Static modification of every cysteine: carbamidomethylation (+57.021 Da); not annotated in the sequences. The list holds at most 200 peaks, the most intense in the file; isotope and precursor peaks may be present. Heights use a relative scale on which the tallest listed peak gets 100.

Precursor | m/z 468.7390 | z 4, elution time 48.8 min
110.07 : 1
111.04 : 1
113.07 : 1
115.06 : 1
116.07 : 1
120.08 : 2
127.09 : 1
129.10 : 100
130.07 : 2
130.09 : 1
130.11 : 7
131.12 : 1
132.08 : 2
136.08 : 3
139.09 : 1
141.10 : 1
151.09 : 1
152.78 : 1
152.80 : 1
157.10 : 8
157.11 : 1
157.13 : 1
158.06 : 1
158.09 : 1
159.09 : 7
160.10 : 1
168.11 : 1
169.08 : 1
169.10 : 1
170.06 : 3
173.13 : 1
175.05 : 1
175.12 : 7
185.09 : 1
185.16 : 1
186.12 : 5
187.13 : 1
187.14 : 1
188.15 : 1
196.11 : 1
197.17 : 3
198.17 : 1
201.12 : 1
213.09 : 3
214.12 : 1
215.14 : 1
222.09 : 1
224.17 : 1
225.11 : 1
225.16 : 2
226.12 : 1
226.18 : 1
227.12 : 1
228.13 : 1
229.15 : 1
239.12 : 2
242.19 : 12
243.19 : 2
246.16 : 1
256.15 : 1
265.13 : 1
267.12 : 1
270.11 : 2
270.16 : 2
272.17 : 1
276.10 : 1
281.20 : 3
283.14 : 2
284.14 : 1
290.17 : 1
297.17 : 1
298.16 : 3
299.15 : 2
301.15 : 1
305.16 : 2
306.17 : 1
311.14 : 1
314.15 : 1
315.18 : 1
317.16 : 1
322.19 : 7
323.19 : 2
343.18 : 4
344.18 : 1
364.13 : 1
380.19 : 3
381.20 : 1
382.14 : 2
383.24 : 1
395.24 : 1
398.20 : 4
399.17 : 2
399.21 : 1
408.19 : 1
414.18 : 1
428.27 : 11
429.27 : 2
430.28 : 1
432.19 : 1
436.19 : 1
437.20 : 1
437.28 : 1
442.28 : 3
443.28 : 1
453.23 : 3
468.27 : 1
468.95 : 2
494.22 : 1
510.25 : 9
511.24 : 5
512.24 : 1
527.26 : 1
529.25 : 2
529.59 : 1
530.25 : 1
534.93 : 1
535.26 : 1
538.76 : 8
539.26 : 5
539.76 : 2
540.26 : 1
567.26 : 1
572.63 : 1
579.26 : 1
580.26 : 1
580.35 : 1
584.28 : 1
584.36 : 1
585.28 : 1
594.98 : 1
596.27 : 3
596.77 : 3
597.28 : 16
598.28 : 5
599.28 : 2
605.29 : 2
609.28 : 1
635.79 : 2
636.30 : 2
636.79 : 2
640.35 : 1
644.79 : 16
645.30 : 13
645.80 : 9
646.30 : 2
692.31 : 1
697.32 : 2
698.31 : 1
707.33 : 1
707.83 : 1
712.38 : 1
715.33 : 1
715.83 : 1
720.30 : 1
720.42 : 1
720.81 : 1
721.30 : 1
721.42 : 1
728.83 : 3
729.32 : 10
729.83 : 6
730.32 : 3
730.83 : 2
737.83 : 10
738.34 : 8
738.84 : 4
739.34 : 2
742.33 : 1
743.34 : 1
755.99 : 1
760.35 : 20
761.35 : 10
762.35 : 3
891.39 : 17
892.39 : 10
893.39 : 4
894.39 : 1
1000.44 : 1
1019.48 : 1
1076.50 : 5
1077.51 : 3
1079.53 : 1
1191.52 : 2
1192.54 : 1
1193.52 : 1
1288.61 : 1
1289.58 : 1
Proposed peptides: {"GVLKWPDGKMYSGMFR": 0.99}
Monoisotopic mass: 1870.9222 Da
Bond coverage: 14 of 15
From protein: Alsin (ALS2, Q96Q42)
Taxon: Homo sapiens
Measured neutral mass: 1870.927 Da
Order not fixed by the main ion series: G1-V2
Assigned peaks: 120.08 [immonium F] | 129.10 [a(2)] | 130.11 [a(2) M+1] | 136.08 [immonium Y] | 139.09 [b(2)-H2O] | 157.10 [b(2)] | 157.11 [y(1)-H2O] | 158.09 [y(1)-NH3] | 159.09 [immonium W] | 160.10 [immonium W M+1] | 175.12 [y(1)] | 185.09 [int(PD-CO)] | 186.12 [int(GK)] | 187.13 [int(GK) M+1] | 213.09 [int(PD)] | 227.12 [y(3)^2+] | 242.19 [a(3)] | 243.19 [a(3) M+1] | 270.11 [int(PDG)] | 276.10 [int(SGM)] | 301.15 [int(DGK)] | 305.16 [y(2)-NH3] | 306.17 [y(2)-NH3 M+1] | 315.18 [int(KW)] | 317.16 [int(GKM)] | 322.19 [y(2)] | 323.19 [y(2) M+1] | 398.20 [int(PDGK)] | 399.17 [int(WPD)] | 399.21 [int(PDGK) M+1] | 428.27 [int(LKW)] | 429.27 [int(LKW) M+1] | 430.28 [int(LKW) M+2] | 432.19 [int(DGKM)] | 453.23 [y(3)] | 510.25 [y(4)] | 527.26 [int(KWPD)] | 529.25 [int(PDGKM)] | 530.25 [int(PDGKM) M+1] | 534.93 [y(13)^3+] | 535.26 [y(13)^3+ M+1] | 538.76 [y(9)^2+] | 539.26 [y(9)^2+ M+1] | 539.76 [y(9)^2+ M+2] | 540.26 [y(9)^2+ M+3] | 584.36 [b(5)] | 596.27 [y(10)^2+] | 596.77 [y(10)^2+ M+1] | 597.28 [y(5)] | 598.28 [y(5) M+1] | 599.28 [y(5) M+2] | 635.79 [y(11)-H2O^2+] | 636.30 [y(11)-H2O^2+ M+1] | 644.79 [y(11)^2+] | 645.30 [y(11)^2+ M+1] | 645.80 [y(11)^2+ M+2] | 646.30 [y(11)^2+ M+3] | 692.31 [int(PDGKMY)] | 728.83 [y(12)-H2O^2+] | 729.32 [y(12)-NH3^2+] | 729.83 [y(12)-NH3^2+ M+1] | 730.32 [y(12)-NH3^2+ M+2] | 730.83 [y(12)-NH3^2+ M+3] | 737.83 [y(12)^2+] | 738.34 [y(12)^2+ M+1] | 738.84 [y(12)^2+ M+2] | 739.34 [y(12)^2+ M+3] | 742.33 [y(6)-H2O] | 743.34 [y(6)-H2O M+1] | 760.35 [y(6)] | 761.35 [y(6) M+1] | 762.35 [y(6) M+2] | 891.39 [y(7)] | 892.39 [y(7) M+1] | 893.39 [y(7) M+2] | 894.39 [y(7) M+3] | 1019.48 [y(8)] | 1076.50 [y(9)] | 1077.51 [y(9) M+1] | 1191.52 [y(10)]

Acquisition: Sample source (organism): Homo sapiens. Digestion: trypsin. Fragmentation method: HCD.